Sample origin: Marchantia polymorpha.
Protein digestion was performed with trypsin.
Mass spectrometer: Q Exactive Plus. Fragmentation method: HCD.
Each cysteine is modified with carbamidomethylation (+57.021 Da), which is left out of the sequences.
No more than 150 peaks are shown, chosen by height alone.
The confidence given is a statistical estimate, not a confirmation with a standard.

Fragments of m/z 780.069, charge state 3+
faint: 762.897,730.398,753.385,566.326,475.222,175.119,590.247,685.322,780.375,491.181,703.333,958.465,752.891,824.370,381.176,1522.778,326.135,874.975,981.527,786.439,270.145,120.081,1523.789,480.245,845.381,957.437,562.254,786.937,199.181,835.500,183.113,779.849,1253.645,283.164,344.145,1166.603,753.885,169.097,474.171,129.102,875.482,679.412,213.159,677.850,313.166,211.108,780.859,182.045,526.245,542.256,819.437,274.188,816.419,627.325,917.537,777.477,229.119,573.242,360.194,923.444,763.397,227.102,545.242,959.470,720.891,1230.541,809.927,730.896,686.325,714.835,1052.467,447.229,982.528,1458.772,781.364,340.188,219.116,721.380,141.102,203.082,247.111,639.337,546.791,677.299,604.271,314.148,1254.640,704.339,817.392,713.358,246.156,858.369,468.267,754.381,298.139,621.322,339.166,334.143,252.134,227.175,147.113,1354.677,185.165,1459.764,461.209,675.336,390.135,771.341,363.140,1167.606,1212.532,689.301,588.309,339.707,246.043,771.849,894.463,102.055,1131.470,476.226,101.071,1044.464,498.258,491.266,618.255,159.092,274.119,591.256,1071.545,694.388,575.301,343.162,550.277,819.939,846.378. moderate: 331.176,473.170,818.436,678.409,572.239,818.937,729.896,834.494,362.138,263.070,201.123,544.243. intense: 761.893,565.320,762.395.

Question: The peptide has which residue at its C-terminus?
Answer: That is arginine (R).

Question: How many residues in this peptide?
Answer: The peptide is 22 residues long.

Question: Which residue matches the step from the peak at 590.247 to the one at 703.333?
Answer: The interval measures 113.086 and matches leucine or isoleucine (L/I), residue mass 113.084.

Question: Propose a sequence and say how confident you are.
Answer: EVDM(ox)VIIPATSGQM(ox)GVLPGHVR
Chance of being right: 0.99

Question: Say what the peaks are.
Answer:
immonium Q 101.07
a1 102.06
int. PA-CO 141.10
int. PA 169.10
y1 175.12
int. VI-CO 185.17
int. II-CO 199.18
a2 201.12
b2-H2O 211.11
int. VI 213.16
int. M(ox)V-CO 219.12
int. II 227.18
b2 229.12
int. M(ox)V 247.11
int. PAT-H2O 252.13
int. DM(ox) 263.07
int. PAT 270.15
y2 274.19
y5++ 283.16
b3-H2O 326.14
y6++ 339.71
b3 344.15
int. M(ox)VI 360.19
int. VDM(ox) 362.14
int. VDM(ox) isotope 363.14
int. VDM(ox)V 461.21
y4 468.27
b4-H2O 473.17
b4-H2O isotope 474.17
int. DM(ox)VI 475.22
int. DM(ox)VI isotope 476.23
b4 491.18
y9++ 491.27
int. PATSGQ 542.26
y10-NH3++ 546.79
a5 562.25
y5 565.32
y5 isotope 566.33
b5-H2O 572.24
b5-H2O isotope 573.24
y11-NH3++ 575.30
b5 590.25
y12++ 627.33
b6-CH4SO 639.34
a6 675.34
y13++ 677.85
y6 678.41
y6 isotope 679.41
b6-H2O 685.32
b6-H2O isotope 686.33
b6 703.33
b6 isotope 704.34
y14++ 713.36
y15-CH4SO++ 729.90
y15-CH4SO++ isotope 730.40
y15-CH4SO++ 2nd isotope 730.90
y15-H2O++ 752.89
y15-NH3++ 753.39
y15-NH3++ isotope 753.89
y15-NH3++ 2nd isotope 754.38
y15++ 761.89
y15++ isotope 762.40
y15++ 2nd isotope 762.90
y15++ 3rd isotope 763.40
y7 777.48
y16-CH4SO++ 786.44
y16-CH4SO++ isotope 786.94
y16-NH3++ 809.93
b7 816.42
y16++ 818.44
y16++ isotope 818.94
y16++ 2nd isotope 819.44
y16++ 3rd isotope 819.94
y8 834.49
y8 isotope 835.50
y17++ 874.98
y17++ isotope 875.48
y9-CH4SO 917.54
y9 981.53
y9 isotope 982.53
y11 1166.60
y11 isotope 1167.61
y12 1253.65
y12 isotope 1254.64
y13 1354.68
y15-CH4SO 1458.77
y15-CH4SO isotope 1459.76
y15 1522.78
y15 isotope 1523.79

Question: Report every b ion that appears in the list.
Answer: b2, b3, b4, b5, b6 and b7.